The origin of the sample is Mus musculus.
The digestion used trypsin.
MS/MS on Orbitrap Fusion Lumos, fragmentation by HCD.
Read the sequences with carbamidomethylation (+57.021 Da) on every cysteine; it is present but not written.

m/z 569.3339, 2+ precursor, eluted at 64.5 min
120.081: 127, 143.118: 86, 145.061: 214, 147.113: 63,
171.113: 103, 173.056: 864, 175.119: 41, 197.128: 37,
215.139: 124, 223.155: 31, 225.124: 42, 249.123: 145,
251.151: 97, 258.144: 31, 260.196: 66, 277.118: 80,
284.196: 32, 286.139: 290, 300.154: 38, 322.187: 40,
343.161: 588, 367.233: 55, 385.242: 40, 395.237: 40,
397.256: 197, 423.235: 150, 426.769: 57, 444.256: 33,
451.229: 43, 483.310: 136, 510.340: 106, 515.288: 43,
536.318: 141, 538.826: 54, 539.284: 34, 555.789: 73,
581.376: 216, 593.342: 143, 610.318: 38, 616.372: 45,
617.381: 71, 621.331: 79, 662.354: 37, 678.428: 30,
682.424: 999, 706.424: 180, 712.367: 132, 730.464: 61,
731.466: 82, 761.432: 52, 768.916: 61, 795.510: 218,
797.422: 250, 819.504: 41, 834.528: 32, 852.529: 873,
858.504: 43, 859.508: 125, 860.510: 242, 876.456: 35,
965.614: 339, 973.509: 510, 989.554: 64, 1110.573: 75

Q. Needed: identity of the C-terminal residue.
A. Lysine, K.

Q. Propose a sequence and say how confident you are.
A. [+43.0058]-ELGITALHIK (90%)

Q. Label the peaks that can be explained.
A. 143.118 -> internal-LG-CO, 145.061 -> a1, 147.113 -> y1, 171.113 -> internal-LG, 173.056 -> b1, 197.128 -> internal-IT-H2O, 215.139 -> internal-IT, 223.155 -> internal-LH-CO, 251.151 -> internal-LH, 258.144 -> a2, 260.196 -> y2, 284.196 -> internal-LGI, 286.139 -> b2, 322.187 -> internal-ALH, 343.161 -> b3, 385.242 -> internal-LGIT, 397.256 -> y3, 423.235 -> internal-TALH, 426.769 -> y8++, 483.310 -> y9++, 510.340 -> y4, 539.284 -> b5-H2O, 581.376 -> y5, 610.318 -> b6-H2O, 682.424 -> y6, 795.510 -> y7, 852.529 -> y8, 965.614 -> y9

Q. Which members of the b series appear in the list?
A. b1, b2 and b3.